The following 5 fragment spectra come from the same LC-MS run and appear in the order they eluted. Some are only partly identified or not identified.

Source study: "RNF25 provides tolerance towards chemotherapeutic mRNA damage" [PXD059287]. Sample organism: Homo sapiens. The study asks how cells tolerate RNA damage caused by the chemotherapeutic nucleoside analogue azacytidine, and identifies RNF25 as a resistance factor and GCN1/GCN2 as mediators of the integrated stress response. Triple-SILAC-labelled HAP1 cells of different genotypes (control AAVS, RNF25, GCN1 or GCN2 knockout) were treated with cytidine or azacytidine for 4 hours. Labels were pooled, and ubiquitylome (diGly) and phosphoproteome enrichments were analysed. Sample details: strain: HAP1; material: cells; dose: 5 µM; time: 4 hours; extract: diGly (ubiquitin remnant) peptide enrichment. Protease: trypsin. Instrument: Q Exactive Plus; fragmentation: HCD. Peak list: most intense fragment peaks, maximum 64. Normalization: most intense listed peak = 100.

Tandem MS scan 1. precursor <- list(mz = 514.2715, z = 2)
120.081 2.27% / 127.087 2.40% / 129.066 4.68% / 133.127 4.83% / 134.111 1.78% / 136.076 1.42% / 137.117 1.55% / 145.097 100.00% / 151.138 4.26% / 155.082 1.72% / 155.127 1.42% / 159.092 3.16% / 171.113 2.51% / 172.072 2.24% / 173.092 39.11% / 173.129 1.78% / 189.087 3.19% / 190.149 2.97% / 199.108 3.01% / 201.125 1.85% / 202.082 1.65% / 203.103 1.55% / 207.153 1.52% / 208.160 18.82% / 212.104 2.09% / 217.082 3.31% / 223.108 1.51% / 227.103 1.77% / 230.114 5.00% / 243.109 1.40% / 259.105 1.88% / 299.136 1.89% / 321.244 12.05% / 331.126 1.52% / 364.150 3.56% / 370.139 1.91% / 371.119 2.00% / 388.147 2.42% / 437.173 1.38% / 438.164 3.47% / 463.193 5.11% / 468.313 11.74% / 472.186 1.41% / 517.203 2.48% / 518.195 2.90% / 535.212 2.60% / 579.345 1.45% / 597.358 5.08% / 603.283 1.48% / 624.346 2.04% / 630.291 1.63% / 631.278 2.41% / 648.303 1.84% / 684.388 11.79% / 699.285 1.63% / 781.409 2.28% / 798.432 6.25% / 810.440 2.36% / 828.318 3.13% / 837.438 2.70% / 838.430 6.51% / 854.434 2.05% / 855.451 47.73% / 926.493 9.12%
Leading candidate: TAGNSEFLGK(+4) [0.99]
Peak identities:
120.081 2.27% "immonium F" / 127.087 2.40% "none" / 129.066 4.68% "int AG" / 133.127 4.83% "y1-H2O" / 134.111 1.78% "y1-NH3" / 136.076 1.42% "none" / 137.117 1.55% "none" / 145.097 100.00% "a2" / 151.138 4.26% "y1" / 155.082 1.72% "b2-H2O" / 155.127 1.42% "none" / 159.092 3.16% "none" / 171.113 2.51% "int LG" / 172.072 2.24% "int GN" / 173.092 39.11% "b2" / 173.129 1.78% "none" / 189.087 3.19% "int SE-CO" / 190.149 2.97% "y2-H2O" / 199.108 3.01% "none" / 201.125 1.85% "none" / 202.082 1.65% "int NS" / 203.103 1.55% "none" / 207.153 1.52% "none" / 208.160 18.82% "y2" / 212.104 2.09% "b3-H2O" / 217.082 3.31% "int SE" / 223.108 1.51% "none" / 227.103 1.77% "none" / 230.114 5.00% "b3" / 243.109 1.40% "int AGN" / 259.105 1.88% "int GNS" / 299.136 1.89% "none" / 321.244 12.05% "y3" / 331.126 1.52% "int NSE" / 364.150 3.56% "int SEF" / 370.139 1.91% "none" / 371.119 2.00% "none" / 388.147 2.42% "int GNSE" / 437.173 1.38% "none" / 438.164 3.47% "none" / 463.193 5.11% "none" / 468.313 11.74% "y4" / 472.186 1.41% "none" / 517.203 2.48% "none" / 518.195 2.90% "none" / 535.212 2.60% "none" / 579.345 1.45% "y5-H2O" / 597.358 5.08% "y5" / 603.283 1.48% "none" / 624.346 2.04% "none" / 630.291 1.63% "none" / 631.278 2.41% "none" / 648.303 1.84% "none" / 684.388 11.79% "y6" / 699.285 1.63% "none" / 781.409 2.28% "y7-NH3" / 798.432 6.25% "y7" / 810.440 2.36% "none" / 828.318 3.13% "none" / 837.438 2.70% "y8-H2O" / 838.430 6.51% "y8-NH3" / 854.434 2.05% "none" / 855.451 47.73% "y8" / 926.493 9.12% "y9"

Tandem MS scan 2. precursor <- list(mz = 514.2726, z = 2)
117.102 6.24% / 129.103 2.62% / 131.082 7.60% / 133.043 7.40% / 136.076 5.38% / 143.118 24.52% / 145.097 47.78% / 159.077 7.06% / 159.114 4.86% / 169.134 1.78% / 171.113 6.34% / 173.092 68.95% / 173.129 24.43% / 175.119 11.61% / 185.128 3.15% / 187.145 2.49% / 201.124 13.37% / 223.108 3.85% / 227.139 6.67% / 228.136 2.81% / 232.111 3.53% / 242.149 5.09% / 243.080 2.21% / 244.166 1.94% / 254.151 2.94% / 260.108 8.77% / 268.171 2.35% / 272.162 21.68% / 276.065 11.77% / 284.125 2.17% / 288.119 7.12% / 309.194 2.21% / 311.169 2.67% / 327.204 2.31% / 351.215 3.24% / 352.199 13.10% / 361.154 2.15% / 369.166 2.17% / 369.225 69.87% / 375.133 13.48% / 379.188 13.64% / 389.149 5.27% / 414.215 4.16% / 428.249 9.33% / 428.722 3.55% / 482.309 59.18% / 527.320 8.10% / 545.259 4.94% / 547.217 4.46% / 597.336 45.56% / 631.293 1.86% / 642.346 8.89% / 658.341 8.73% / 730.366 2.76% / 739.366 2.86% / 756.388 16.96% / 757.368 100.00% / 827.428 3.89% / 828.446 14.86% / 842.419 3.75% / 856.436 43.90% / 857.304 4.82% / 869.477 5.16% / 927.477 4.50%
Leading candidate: SALNDVTAAR(+10) [0.90]
Peak identities:
117.102 6.24% "none" / 129.103 2.62% "none" / 131.082 7.60% "a2" / 133.043 7.40% "none" / 136.076 5.38% "none" / 143.118 24.52% "none" / 145.097 47.78% "none" / 159.077 7.06% "b2" / 159.114 4.86% "none" / 169.134 1.78% "none" / 171.113 6.34% "none" / 173.092 68.95% "none" / 173.129 24.43% "none" / 175.119 11.61% "none" / 185.128 3.15% "y1" / 187.145 2.49% "none" / 201.124 13.37% "none" / 223.108 3.85% "none" / 227.139 6.67% "none" / 228.136 2.81% "none" / 232.111 3.53% "none" / 242.149 5.09% "none" / 243.080 2.21% "none" / 244.166 1.94% "a3" / 254.151 2.94% "b3-H2O" / 260.108 8.77% "none" / 268.171 2.35% "none" / 272.162 21.68% "b3" / 276.065 11.77% "none" / 284.125 2.17% "none" / 288.119 7.12% "none" / 309.194 2.21% "y3-H2O" / 311.169 2.67% "none" / 327.204 2.31% "y3" / 351.215 3.24% "none" / 352.199 13.10% "none" / 361.154 2.15% "none" / 369.166 2.17% "none" / 369.225 69.87% "none" / 375.133 13.48% "none" / 379.188 13.64% "none" / 389.149 5.27% "none" / 414.215 4.16% "none" / 428.249 9.33% "y4" / 428.722 3.55% "none" / 482.309 59.18% "none" / 527.320 8.10% "y5" / 545.259 4.94% "none" / 547.217 4.46% "none" / 597.336 45.56% "none" / 631.293 1.86% "none" / 642.346 8.89% "y6" / 658.341 8.73% "none" / 730.366 2.76% "none" / 739.366 2.86% "y7-NH3" / 756.388 16.96% "y7" / 757.368 100.00% "none" / 827.428 3.89% "none" / 828.446 14.86% "none" / 842.419 3.75% "none" / 856.436 43.90% "none" / 857.304 4.82% "none" / 869.477 5.16% "y8" / 927.477 4.50% "none"

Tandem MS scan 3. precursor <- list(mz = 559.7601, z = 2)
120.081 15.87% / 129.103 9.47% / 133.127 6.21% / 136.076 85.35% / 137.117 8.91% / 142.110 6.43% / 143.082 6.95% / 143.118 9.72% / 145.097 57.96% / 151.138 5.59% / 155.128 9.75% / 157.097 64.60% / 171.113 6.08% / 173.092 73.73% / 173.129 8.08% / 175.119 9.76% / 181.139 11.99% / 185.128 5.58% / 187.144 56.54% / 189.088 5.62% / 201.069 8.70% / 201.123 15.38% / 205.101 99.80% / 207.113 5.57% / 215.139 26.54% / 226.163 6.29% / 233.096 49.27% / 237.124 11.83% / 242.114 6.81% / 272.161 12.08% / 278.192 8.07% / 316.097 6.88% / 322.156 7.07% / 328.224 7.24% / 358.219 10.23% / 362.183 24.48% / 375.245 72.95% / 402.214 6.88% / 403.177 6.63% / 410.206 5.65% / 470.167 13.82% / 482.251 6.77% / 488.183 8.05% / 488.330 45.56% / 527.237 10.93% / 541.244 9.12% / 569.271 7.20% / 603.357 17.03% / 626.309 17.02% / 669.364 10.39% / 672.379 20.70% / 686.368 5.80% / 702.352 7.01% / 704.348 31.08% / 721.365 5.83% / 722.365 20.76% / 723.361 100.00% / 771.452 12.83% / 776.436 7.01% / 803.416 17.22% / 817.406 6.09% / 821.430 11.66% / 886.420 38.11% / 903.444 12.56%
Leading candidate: TMYPGSC[+125.0477]VK[+8.0142] [0.65]
Peak identities:
120.081 15.87% "none" / 129.103 9.47% "none" / 133.127 6.21% "none" / 136.076 85.35% "immonium Y" / 137.117 8.91% "y1-H2O" / 142.110 6.43% "none" / 143.082 6.95% "none" / 143.118 9.72% "none" / 145.097 57.96% "none" / 151.138 5.59% "none" / 155.128 9.75% "y1" / 157.097 64.60% "none" / 171.113 6.08% "none" / 173.092 73.73% "none" / 173.129 8.08% "none" / 175.119 9.76% "none" / 181.139 11.99% "none" / 185.128 5.58% "none" / 187.144 56.54% "none" / 189.088 5.62% "none" / 201.069 8.70% "none" / 201.123 15.38% "none" / 205.101 99.80% "a2" / 207.113 5.57% "none" / 215.139 26.54% "none" / 226.163 6.29% "none" / 233.096 49.27% "b2" / 237.124 11.83% "none" / 242.114 6.81% "int PGS" / 272.161 12.08% "none" / 278.192 8.07% "none" / 316.097 6.88% "none" / 322.156 7.07% "none" / 328.224 7.24% "none" / 358.219 10.23% "none" / 362.183 24.48% "y6(2+)" / 375.245 72.95% "none" / 402.214 6.88% "none" / 403.177 6.63% "none" / 410.206 5.65% "none" / 470.167 13.82% "none" / 482.251 6.77% "y3" / 488.183 8.05% "none" / 488.330 45.56% "none" / 527.237 10.93% "none" / 541.244 9.12% "none" / 569.271 7.20% "none" / 603.357 17.03% "none" / 626.309 17.02% "y5" / 669.364 10.39% "none" / 672.379 20.70% "none" / 686.368 5.80% "none" / 702.352 7.01% "none" / 704.348 31.08% "none" / 721.365 5.83% "none" / 722.365 20.76% "none" / 723.361 100.00% "y6" / 771.452 12.83% "none" / 776.436 7.01% "none" / 803.416 17.22% "none" / 817.406 6.09% "none" / 821.430 11.66% "none" / 886.420 38.11% "y7" / 903.444 12.56% "none"

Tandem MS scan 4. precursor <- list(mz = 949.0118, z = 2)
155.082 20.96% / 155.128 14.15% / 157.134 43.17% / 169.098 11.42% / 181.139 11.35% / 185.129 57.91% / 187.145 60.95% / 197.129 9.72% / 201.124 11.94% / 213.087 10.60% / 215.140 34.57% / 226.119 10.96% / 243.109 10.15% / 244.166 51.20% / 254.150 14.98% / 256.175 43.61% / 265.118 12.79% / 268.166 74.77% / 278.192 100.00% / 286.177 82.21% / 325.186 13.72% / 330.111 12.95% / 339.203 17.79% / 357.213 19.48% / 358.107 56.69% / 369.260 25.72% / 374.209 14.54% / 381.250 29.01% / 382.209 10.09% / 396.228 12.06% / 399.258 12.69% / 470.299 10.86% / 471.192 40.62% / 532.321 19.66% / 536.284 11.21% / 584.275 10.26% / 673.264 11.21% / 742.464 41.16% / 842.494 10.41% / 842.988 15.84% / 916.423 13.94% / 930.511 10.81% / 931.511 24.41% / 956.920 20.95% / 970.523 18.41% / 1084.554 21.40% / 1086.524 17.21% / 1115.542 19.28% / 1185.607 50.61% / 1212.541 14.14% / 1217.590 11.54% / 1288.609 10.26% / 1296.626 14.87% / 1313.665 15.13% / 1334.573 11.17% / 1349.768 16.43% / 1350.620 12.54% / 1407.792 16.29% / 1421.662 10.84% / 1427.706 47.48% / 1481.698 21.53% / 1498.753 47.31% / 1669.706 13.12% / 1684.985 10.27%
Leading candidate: AITIANQTNC[+125.0477]PLYITK[+8.0142] [0.90]
Peak identities:
155.082 20.96% "none" / 155.128 14.15% "y1" / 157.134 43.17% "a2" / 169.098 11.42% "none" / 181.139 11.35% "none" / 185.129 57.91% "b2" / 187.145 60.95% "int IT-CO" / 197.129 9.72% "int IT-H2O" / 201.124 11.94% "none" / 213.087 10.60% "none" / 215.140 34.57% "int IT" / 226.119 10.96% "none" / 243.109 10.15% "int NQ" / 244.166 51.20% "none" / 254.150 14.98% "none" / 256.175 43.61% "y2" / 265.118 12.79% "none" / 268.166 74.77% "b3-H2O" / 278.192 100.00% "none" / 286.177 82.21% "b3" / 325.186 13.72% "none" / 330.111 12.95% "none" / 339.203 17.79% "none" / 357.213 19.48% "none" / 358.107 56.69% "none" / 369.260 25.72% "y3" / 374.209 14.54% "int PLY" / 381.250 29.01% "b4-H2O" / 382.209 10.09% "none" / 396.228 12.06% "none" / 399.258 12.69% "b4" / 470.299 10.86% "b5" / 471.192 40.62% "none" / 532.321 19.66% "y4" / 536.284 11.21% "none" / 584.275 10.26% "none" / 673.264 11.21% "none" / 742.464 41.16% "y6" / 842.494 10.41% "none" / 842.988 15.84% "none" / 916.423 13.94% "none" / 930.511 10.81% "none" / 931.511 24.41% "none" / 956.920 20.95% "none" / 970.523 18.41% "y7" / 1084.554 21.40% "y8" / 1086.524 17.21% "none" / 1115.542 19.28% "none" / 1185.607 50.61% "y9" / 1212.541 14.14% "none" / 1217.590 11.54% "none" / 1288.609 10.26% "none" / 1296.626 14.87% "y10-NH3" / 1313.665 15.13% "y10" / 1334.573 11.17% "none" / 1349.768 16.43% "none" / 1350.620 12.54% "none" / 1407.792 16.29% "none" / 1421.662 10.84% "none" / 1427.706 47.48% "y11" / 1481.698 21.53% "none" / 1498.753 47.31% "y12" / 1669.706 13.12% "none" / 1684.985 10.27% "none"

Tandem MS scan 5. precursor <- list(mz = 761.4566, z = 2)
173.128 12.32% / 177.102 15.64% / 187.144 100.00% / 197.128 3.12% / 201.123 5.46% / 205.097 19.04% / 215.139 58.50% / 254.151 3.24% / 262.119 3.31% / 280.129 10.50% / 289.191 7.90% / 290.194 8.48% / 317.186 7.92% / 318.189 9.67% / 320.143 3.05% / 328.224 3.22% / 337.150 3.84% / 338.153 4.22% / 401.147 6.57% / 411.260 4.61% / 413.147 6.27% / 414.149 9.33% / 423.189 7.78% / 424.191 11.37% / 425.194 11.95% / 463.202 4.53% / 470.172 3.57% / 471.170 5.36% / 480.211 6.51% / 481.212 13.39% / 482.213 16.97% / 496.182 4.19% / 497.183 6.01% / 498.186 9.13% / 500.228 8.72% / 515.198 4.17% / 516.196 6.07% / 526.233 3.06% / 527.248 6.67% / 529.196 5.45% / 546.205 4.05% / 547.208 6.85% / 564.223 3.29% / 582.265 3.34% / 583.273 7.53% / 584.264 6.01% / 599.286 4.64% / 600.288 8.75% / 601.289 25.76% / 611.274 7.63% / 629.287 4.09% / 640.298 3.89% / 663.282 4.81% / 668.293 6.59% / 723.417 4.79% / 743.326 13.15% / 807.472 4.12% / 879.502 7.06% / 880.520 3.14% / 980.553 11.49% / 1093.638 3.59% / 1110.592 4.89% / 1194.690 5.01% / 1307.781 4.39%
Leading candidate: TILTLTGVSTLGDVK(+4) [0.80]
Peak identities:
173.128 12.32% "none" / 177.102 15.64% "none" / 187.144 100.00% "a2" / 197.128 3.12% "b2-H2O" / 201.123 5.46% "none" / 205.097 19.04% "none" / 215.139 58.50% "b2" / 254.151 3.24% "none" / 262.119 3.31% "none" / 280.129 10.50% "none" / 289.191 7.90% "none" / 290.194 8.48% "none" / 317.186 7.92% "none" / 318.189 9.67% "none" / 320.143 3.05% "none" / 328.224 3.22% "b3" / 337.150 3.84% "none" / 338.153 4.22% "none" / 401.147 6.57% "none" / 411.260 4.61% "b4-H2O" / 413.147 6.27% "none" / 414.149 9.33% "none" / 423.189 7.78% "none" / 424.191 11.37% "none" / 425.194 11.95% "none" / 463.202 4.53% "none" / 470.172 3.57% "none" / 471.170 5.36% "none" / 480.211 6.51% "none" / 481.212 13.39% "none" / 482.213 16.97% "none" / 496.182 4.19% "none" / 497.183 6.01% "none" / 498.186 9.13% "none" / 500.228 8.72% "none" / 515.198 4.17% "none" / 516.196 6.07% "none" / 526.233 3.06% "none" / 527.248 6.67% "none" / 529.196 5.45% "none" / 546.205 4.05% "none" / 547.208 6.85% "none" / 564.223 3.29% "none" / 582.265 3.34% "none" / 583.273 7.53% "none" / 584.264 6.01% "none" / 599.286 4.64% "none" / 600.288 8.75% "none" / 601.289 25.76% "none" / 611.274 7.63% "none" / 629.287 4.09% "none" / 640.298 3.89% "none" / 663.282 4.81% "none" / 668.293 6.59% "none" / 723.417 4.79% "y7" / 743.326 13.15% "none" / 807.472 4.12% "none" / 879.502 7.06% "y9" / 880.520 3.14% "none" / 980.553 11.49% "y10" / 1093.638 3.59% "y11" / 1110.592 4.89% "none" / 1194.690 5.01% "y12" / 1307.781 4.39% "y13"